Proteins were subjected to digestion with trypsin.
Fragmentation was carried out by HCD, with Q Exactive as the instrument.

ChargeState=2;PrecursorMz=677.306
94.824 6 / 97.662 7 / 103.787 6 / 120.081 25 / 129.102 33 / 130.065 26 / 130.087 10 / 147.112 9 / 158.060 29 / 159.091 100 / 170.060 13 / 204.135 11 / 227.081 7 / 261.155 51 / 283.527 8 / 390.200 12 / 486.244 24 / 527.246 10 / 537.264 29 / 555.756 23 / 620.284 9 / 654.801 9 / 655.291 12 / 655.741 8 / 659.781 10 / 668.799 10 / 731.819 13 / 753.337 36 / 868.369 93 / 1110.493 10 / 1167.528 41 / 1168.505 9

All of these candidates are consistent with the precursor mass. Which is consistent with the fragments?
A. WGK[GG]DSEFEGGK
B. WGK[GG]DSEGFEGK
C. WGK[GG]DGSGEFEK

Result: A, WGK[GG]DSEFEGGK. The b and y ions that match come to 11 for A, 9 for B and 7 for C.

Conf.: 0.99
Ion assignments: [(120.081, "F immonium"), (129.102, "y1-18"), (130.087, "y1-17"), (147.112, "y1"), (159.091, "W immonium"), (204.135, "y2"), (261.155, "y3"), (390.200, "y4"), (486.244, "b3"), (537.264, "y5"), (555.756, "y9^2"), (668.799, "parent-17^2"), (753.337, "y7"), (868.369, "y8"), (1110.493, "y9"), (1167.528, "y10")]